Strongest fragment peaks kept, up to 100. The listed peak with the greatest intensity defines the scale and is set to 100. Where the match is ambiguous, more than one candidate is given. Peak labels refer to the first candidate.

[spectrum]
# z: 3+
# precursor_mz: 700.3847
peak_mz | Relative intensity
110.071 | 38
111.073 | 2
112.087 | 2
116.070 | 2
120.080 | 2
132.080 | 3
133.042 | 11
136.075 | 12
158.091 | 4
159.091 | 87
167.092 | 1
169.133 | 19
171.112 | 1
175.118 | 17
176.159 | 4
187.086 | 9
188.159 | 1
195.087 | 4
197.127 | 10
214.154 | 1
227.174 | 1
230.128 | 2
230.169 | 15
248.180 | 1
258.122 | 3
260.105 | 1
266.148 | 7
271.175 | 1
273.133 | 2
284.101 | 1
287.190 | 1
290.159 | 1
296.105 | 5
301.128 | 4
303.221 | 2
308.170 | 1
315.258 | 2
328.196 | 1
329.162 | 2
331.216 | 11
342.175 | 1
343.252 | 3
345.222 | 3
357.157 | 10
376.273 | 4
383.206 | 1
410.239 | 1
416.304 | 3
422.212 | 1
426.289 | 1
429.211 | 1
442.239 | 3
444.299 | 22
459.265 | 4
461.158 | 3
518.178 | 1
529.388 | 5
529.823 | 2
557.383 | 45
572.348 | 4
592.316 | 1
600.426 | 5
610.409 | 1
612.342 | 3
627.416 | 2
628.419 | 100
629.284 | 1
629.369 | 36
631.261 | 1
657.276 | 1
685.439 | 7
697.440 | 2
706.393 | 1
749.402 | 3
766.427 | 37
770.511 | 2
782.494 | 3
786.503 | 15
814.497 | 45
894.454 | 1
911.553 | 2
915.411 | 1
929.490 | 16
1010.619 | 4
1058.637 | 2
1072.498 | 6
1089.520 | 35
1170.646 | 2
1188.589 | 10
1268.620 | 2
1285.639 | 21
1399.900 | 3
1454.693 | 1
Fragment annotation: 175.118 -> y1, 345.222 -> y3, 459.265 -> y4, 572.348 -> y5, 629.369 -> y6, 766.427 -> y7, 929.490 -> y8, 1089.520 -> y9, 1188.589 -> y10, 1285.639 -> y11, 331.216 -> b1, 444.299 -> b2, 557.383 -> b3, 628.419 -> b4, 814.497 -> b5, 911.553 -> b6, 1010.619 -> b7, 1170.646 -> b8, 158.091 -> y1-NH3, 271.175 -> y2-NH3, 328.196 -> y3-NH3, 442.239 -> y4-NH3, 612.342 -> y6-NH3, 749.402 -> y7-NH3, 1072.498 -> y9-NH3, 1268.620 -> y11-NH3, 1454.693 -> y12-NH3, 426.289 -> b2-H2O, 610.409 -> b4-H2O, 303.221 -> a1, 416.304 -> a2, 529.388 -> a3, 600.426 -> a4, 786.503 -> a5, 167.092 -> int HG-CO, 169.133 -> int PV-CO, 171.112 -> int GL, 195.087 -> int HG, 197.127 -> int PV, 227.174 -> int LL, 230.128 -> int AW-CO, 258.122 -> int AW, 260.105 -> int VC(+57.02), 273.133 -> int YH-CO, 301.128 -> int YH, 308.170 -> int HGL, 342.175 -> int GLNG, 357.157 -> int PVC(+57.02), 383.206 -> int WPV, 422.212 -> int HGLN, 461.158 -> int C(+57.02)YH, 518.178 -> int C(+57.02)YHG, 657.276 -> int PVC(+57.02)YH, 110.071 -> Imm-H, 112.087 -> Imm-R-NH3, 133.042 -> Imm-C(cam), 136.075 -> Imm-Y, 159.091 -> Imm-W, 230.169 -> tag ion, 111.073 -> Imm-H M+1
Likeliest peptide: (+229.16)-TLLAWPVC(+57.02)YHGLNGLR
Estimated confidence: 0.99
Elemental formula: C94[13C]4H152N25[15N]O23S; Precursor error: -1.2 ppm; Backbone bonds with an ion: 14 of 15; Protein: Uncharacterized protein (NEMVEDRAFT_v1g244414, A7SD28); Measured neutral mass: 2098.132 Da; Order taken from the database: G14-L15

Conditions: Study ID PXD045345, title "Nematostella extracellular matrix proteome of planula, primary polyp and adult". The analysed material came from Nematostella vectensis. Sample details: material: decellularized mesoglea (extracellular matrix). Peptides were generated by digestion with trypsin. Measurements were performed with Q Exactive as the instrument.